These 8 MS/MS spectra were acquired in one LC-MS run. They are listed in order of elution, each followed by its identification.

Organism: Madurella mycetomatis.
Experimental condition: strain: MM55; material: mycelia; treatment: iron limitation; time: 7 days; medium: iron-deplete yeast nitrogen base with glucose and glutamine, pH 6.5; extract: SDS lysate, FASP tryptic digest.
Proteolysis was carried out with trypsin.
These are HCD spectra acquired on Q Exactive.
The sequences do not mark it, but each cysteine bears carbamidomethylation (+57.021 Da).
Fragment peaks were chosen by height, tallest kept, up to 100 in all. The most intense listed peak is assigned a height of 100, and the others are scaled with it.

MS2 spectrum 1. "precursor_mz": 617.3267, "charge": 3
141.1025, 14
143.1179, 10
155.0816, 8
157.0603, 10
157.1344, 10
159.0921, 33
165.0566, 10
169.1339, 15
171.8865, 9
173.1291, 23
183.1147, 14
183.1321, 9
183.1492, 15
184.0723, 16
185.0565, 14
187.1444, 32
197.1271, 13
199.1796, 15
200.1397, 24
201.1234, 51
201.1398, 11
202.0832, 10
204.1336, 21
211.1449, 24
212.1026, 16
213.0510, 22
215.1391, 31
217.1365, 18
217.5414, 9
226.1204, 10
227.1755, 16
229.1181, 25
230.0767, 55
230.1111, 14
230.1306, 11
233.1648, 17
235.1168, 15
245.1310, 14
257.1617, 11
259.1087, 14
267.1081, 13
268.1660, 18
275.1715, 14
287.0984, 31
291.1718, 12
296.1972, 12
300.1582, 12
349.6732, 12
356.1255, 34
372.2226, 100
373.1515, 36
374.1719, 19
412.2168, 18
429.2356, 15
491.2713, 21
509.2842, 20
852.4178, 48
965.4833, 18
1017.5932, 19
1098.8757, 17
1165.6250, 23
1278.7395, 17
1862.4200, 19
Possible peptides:
#1 NDGATILSLLDVEHPAGK (0.90)
Elemental formula: C80H132N22O28 | Precursor error: +0.1 ppm | Cleavages seen: 8 of 17 | Order taken from the database: N1-D2, A4-L7, S8-L10, D11-E13, G17-K18
Annotation: a(2) (202.0832), y(2) (204.1336), internal GAT-18 (212.1026), b(2)-17 (213.0510), internal PAG (226.1204), b(2) (230.0767), internal GAT (230.1111), y(3)-18 (257.1617), y(3) (275.1715), b(3) (287.0984), y(4) (372.2226), internal SLLD (429.2356), y(5) (509.2842), y(8) (852.4178), y(11) (1165.6250)

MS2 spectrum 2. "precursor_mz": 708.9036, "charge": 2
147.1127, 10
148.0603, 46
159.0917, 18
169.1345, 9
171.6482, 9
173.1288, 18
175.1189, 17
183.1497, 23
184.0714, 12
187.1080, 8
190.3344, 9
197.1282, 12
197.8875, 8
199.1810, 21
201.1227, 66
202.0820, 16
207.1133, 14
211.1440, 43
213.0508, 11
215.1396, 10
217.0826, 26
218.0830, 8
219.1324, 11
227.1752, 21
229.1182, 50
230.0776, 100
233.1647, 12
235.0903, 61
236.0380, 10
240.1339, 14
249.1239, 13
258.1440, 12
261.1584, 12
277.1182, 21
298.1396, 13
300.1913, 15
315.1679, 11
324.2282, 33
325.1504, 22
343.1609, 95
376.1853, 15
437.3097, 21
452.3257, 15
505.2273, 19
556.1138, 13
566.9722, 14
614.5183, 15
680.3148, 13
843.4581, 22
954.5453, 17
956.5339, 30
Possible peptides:
#1 VEFEKPLILLSE (0.99)
Elemental formula: C67H109N13O20 | Precursor error: +1.0 ppm | Cleavages seen: 7 of 11 | Order taken from the database: V1-E2, K5-L7
Annotation: y(1) (148.0603), a(2) (201.1227), y(2)-18 (217.0826), b(2) (229.1182), y(2) (235.0903), internal PLI (324.2282), b(3) (376.1853), internal PLIL (437.3097), b(4) (505.2273), b(7) (843.4581), b(8) (956.5339)

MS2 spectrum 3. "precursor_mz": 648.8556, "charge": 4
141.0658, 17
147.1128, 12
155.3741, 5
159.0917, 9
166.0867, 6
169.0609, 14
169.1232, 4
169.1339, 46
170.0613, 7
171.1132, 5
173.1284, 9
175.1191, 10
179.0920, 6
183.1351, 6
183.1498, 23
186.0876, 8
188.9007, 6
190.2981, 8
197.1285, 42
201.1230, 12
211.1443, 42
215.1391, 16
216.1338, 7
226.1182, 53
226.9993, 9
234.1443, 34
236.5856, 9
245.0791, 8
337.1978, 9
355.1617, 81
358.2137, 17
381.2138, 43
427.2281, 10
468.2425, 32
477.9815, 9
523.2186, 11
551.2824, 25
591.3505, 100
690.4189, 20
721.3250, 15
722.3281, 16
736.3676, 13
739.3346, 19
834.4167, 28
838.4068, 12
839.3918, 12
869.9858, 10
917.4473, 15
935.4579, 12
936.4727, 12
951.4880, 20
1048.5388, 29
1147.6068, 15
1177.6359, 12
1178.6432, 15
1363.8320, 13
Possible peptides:
#1 ANPQELTVPVIGGHSGETIVPLFSK as its M+2 isotope (0.90)
Elemental formula: C117H188N30O36 | Cleavages seen: 6 of 24 | Order taken from the database: A1-N2, P3-I19, P21-L22
Annotation: y(1) (147.1128), b(2)-17 (169.0609), b(2) (186.0876), y(2)-18 (216.1338), y(2) (234.1443), y(6)-17^2 (337.1978), internal PQE (355.1617), internal PLF (358.2137), y(3) (381.2138), internal PQEL (468.2425), b(5)-17 (523.2186), y(5) (591.3505), y(6) (690.4189), b(7)-18 (736.3676)

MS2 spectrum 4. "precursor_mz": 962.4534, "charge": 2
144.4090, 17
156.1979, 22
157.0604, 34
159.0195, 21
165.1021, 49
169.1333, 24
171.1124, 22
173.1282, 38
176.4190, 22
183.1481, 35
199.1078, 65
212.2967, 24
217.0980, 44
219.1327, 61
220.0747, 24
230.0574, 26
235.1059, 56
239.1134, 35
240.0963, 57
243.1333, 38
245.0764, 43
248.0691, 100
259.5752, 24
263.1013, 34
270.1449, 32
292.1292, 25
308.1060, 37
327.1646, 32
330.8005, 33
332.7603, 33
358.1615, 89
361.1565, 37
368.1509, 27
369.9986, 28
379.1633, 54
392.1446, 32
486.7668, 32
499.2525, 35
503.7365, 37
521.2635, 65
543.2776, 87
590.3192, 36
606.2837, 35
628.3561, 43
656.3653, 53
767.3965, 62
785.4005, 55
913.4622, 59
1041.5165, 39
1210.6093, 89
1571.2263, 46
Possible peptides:
#1 TPTKDIEQQLEDFCSL (0.99)
Elemental formula: C82H130N20O31S | Precursor error: -0.5 ppm | Cleavages seen: 8 of 15 | Order taken from the database: T1-P2, T3-D5, L10-F13, S15-L16
Annotation: a(2) (171.1124), b(2) (199.1078), y(2) (219.1327), internal DIE (358.1615), y(3)-18 (361.1565), y(3) (379.1633), internal EDF (392.1446), internal IEQQ (499.2525), b(9)^2 (521.2635), b(5) (543.2776), b(6) (656.3653), b(7)-18 (767.3965), b(7) (785.4005), b(8) (913.4622), b(9) (1041.5165)

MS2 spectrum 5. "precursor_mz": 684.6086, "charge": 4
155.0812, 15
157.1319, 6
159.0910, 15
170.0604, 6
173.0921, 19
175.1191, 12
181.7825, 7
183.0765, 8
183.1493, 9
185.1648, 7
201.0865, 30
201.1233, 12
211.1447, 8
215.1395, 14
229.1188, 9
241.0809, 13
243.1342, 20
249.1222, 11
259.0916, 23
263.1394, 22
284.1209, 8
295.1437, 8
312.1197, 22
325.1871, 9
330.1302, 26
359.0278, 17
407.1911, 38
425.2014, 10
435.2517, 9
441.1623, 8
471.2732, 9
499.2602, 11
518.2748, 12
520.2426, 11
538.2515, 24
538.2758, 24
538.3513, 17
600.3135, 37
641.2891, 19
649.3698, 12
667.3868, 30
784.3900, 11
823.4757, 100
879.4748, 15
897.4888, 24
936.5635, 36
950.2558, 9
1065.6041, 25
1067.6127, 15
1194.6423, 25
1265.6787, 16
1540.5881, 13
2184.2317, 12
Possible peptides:
#1 TFLHTPSIIEAEEAEEIGVEHLLR as its M+2 isotope (0.99)
Elemental formula: C122H193N31O40 | Cleavages seen: 13 of 23 | Order taken from the database: T1-F2, L3-H4, P6-S7, I9-E13, G18-V19, H21-L23
Annotation: internal EA-28 (173.0921), y(1) (175.1191), internal EA-18 (183.0765), internal EA (201.0865), internal SI (201.1233), internal IE-28 (215.1395), internal VE (229.1188), internal EE-18 (241.0809), internal IE (243.1342), b(2) (249.1222), internal EE (259.0916), internal EAE-18 (312.1197), y(5)-18^2 (325.1871), internal EAE (330.1302), a(4) (471.2732), b(4) (499.2602), y(4) (538.3513), b(5) (600.3135), y(5)-18 (649.3698), y(5) (667.3868), b(7) (784.3900), y(7) (823.4757), b(8)-18 (879.4748), b(8) (897.4888), y(8) (936.5635), y(9) (1065.6041), y(10) (1194.6423), y(11) (1265.6787)

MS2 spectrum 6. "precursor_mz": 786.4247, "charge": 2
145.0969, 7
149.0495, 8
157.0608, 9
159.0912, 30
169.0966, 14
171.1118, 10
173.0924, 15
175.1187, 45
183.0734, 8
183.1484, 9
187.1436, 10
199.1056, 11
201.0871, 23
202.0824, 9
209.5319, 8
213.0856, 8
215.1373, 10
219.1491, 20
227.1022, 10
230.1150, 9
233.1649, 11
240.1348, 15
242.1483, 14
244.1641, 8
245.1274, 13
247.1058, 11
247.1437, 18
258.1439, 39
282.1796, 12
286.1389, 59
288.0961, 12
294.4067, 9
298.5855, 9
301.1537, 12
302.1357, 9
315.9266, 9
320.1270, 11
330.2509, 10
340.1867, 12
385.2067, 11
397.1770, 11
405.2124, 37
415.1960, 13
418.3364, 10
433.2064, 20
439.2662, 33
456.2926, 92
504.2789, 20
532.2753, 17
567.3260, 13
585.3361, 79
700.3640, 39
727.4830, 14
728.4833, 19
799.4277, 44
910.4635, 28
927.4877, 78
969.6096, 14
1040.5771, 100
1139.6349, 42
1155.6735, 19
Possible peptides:
#1 N[Deamidated]GIFVIQVDEPALR (0.98)
Elemental formula: C71H114N18O22 | Precursor error: -0.4 ppm | Cleavages seen: 9 of 13 | Order taken from the database: N1-I3, P11-L13
Annotation: internal PA (169.0966), internal GI (171.1118), y(1) (175.1187), internal EP-28 (199.1056), internal FV-28 (219.1491), internal EP (227.1022), internal IQ (242.1483), internal FV (247.1437), a(3) (258.1439), internal PAL (282.1796), b(3) (286.1389), a(4) (405.2124), b(4)-18 (415.1960), b(4) (433.2064), y(4)-17 (439.2662), y(4) (456.2926), a(5) (504.2789), b(5) (532.2753), y(5)-18 (567.3260), y(5) (585.3361), y(6) (700.3640), y(7) (799.4277), y(8)-17 (910.4635), y(8) (927.4877), y(9) (1040.5771), y(10) (1139.6349)

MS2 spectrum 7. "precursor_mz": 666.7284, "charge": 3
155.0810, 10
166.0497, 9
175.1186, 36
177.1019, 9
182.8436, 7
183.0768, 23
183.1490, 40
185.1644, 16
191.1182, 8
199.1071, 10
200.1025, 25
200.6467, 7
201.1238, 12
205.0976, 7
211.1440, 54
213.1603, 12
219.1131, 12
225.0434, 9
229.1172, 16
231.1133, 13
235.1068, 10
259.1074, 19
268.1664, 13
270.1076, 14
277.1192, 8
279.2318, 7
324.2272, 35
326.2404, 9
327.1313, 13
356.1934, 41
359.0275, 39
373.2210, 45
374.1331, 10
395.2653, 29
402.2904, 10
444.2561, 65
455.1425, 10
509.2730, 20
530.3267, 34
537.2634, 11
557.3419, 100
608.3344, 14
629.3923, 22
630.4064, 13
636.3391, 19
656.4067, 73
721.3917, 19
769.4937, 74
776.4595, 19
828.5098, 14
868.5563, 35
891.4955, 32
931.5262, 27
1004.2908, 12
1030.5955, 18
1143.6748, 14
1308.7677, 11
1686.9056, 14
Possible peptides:
#1 AQPLLAPGDGPIVLVLAPTR (0.90)
Elemental formula: C92H156N24O25 | Precursor error: -2.0 ppm | Cleavages seen: 8 of 19 | Order taken from the database: A1-Q2, P3-I12, P18-T19
Annotation: y(1) (175.1186), b(2)-17 (183.0768), b(2) (200.1025), internal GPI (268.1664), internal PGD (270.1076), internal PLL (324.2272), internal PGDG (327.1313), y(3)-17 (356.1934), y(3) (373.2210), internal PLLA (395.2653), y(4) (444.2561), internal PGDGPI (537.2634), y(5) (557.3419), y(6) (656.4067), y(7) (769.4937), y(8) (868.5563)

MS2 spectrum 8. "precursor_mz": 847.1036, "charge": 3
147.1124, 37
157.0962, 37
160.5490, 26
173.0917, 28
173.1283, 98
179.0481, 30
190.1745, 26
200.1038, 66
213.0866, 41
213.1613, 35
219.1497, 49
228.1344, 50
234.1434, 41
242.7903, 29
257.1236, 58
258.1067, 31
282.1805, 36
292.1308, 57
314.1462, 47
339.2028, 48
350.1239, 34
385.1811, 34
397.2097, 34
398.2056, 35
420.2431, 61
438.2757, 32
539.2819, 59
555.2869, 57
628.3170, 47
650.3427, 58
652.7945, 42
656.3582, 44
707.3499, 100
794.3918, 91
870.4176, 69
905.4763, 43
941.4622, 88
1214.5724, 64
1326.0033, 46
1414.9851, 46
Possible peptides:
#1 VGAESIVLAGGAQAVAAMAYGTESVSK as its M+2 isotope (0.90)
Elemental formula: C109H181N29O38S | Cleavages seen: 11 of 26 | Order taken from the database: V1-G2, E4-V7, L8-V15, A16-M18, T22-E23, S24-V25
Annotation: y(1) (147.1124), b(2) (157.0962), b(3) (228.1344), y(2) (234.1434), internal GAQ (257.1236), internal GAE (258.1067), internal AYG (292.1308), internal GGAQ (314.1462), y(4) (420.2431), b(6)-18 (539.2819), y(6) (650.3427), b(7) (656.3582), y(7) (707.3499), y(8) (870.4176), y(9) (941.4622), y(12) (1214.5724)